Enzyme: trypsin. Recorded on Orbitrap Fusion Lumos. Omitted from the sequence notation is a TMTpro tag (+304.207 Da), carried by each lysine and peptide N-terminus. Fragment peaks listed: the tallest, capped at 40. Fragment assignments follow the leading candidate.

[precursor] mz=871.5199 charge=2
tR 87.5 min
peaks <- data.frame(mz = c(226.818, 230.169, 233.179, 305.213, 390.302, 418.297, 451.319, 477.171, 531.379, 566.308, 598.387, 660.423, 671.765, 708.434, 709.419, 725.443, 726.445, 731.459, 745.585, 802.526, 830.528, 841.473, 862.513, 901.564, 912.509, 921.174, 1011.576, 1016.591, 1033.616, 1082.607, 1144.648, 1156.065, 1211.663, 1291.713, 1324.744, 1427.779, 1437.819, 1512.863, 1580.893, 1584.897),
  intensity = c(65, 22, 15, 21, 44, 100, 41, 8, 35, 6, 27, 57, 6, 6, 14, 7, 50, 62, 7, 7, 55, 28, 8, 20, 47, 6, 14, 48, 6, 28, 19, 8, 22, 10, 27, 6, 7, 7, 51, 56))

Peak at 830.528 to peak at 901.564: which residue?
Subtraction gives 71.036, which matches the residue mass of alanine (A) (71.037).

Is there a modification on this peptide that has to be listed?
Nope.

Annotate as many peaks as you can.
whole tag 305.213, a1 390.302, b1 418.297, y1 451.319, b2 531.379, y2 598.387, b3 660.423, y3-H2O 708.434, y3-NH3 709.419, y3 726.445, b4 731.459, b5 830.528, y4 841.473, prec-H2O++ 862.513, b6 901.564, y5 912.509, y6 1011.576, b7 1016.591, y7 1082.607, b8 1144.648, y8 1211.663, b9 1291.713, y9 1324.744

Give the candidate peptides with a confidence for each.
IIEAVADQFK
Confidence: almost certain
Alternatives: none in contention

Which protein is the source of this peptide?
Beta-ketoacyl-[acyl-carrier-protein] synthase III (fabH, A0A150WE27), residues 264 to 273.

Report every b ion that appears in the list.
b1, b2, b3, b4, b5, b6, b7, b8 and b9.

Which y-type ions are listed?
y1, y2, y3, y4, y5, y6, y7, y8 and y9.

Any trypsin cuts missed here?
Missed cleavages: none.